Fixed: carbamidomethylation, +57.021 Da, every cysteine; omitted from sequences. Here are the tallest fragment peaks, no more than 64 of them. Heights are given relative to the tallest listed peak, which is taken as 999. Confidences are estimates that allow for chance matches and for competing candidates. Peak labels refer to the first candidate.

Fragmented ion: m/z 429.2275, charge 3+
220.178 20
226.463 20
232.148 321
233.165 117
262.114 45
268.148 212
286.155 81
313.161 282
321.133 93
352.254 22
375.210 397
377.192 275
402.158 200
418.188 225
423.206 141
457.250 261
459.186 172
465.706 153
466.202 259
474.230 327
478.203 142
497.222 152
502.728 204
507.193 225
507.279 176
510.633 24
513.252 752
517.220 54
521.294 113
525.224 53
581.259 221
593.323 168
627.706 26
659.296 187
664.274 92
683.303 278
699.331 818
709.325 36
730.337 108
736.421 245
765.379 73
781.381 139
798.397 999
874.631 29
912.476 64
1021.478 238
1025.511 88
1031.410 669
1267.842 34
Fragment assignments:
y6: 798.397
y5: 699.331
y4: 513.252
y6-NH3: 781.381
a2: 233.165
y8: 1025.511
Top hit: LFNIVWHNSR
Probability correct: 90%
Modified residues: none
Share of listed intensity explained: 29%
Bonds covered: 4 of 9
Precursor neutral mass: 1284.661 Da

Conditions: Sampled organism(s): Flavobacterium johnsoniae. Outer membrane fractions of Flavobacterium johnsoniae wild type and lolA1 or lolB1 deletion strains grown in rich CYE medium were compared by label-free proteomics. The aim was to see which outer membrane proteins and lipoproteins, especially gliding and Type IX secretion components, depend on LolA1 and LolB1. Proteins were digested with trypsin. Instrument of acquisition: timsTOF Pro.